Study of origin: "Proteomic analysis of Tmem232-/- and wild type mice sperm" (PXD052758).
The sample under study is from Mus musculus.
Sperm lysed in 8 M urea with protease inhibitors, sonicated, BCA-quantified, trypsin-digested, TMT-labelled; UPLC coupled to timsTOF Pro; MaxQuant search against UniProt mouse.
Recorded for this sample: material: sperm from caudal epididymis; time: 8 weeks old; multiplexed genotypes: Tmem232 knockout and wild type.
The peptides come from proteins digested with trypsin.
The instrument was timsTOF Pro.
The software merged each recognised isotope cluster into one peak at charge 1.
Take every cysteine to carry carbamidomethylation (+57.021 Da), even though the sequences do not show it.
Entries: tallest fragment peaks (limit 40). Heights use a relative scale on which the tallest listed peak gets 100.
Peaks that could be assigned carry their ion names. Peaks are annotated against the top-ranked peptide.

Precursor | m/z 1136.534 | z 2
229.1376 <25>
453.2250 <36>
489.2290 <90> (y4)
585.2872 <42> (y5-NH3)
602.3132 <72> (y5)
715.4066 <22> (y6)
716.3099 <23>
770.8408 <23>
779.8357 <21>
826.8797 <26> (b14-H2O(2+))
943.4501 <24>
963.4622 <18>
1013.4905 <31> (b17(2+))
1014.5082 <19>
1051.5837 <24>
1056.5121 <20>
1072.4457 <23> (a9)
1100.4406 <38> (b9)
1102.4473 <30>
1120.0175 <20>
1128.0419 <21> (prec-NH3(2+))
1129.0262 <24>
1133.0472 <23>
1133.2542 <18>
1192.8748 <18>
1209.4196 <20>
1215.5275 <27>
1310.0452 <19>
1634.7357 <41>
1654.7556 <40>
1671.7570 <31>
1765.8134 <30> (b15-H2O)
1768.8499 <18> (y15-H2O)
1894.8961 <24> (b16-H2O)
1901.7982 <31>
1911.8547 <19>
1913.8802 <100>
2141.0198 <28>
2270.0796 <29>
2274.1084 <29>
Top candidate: EENLSMHQMLDQTLLELNN (0.70)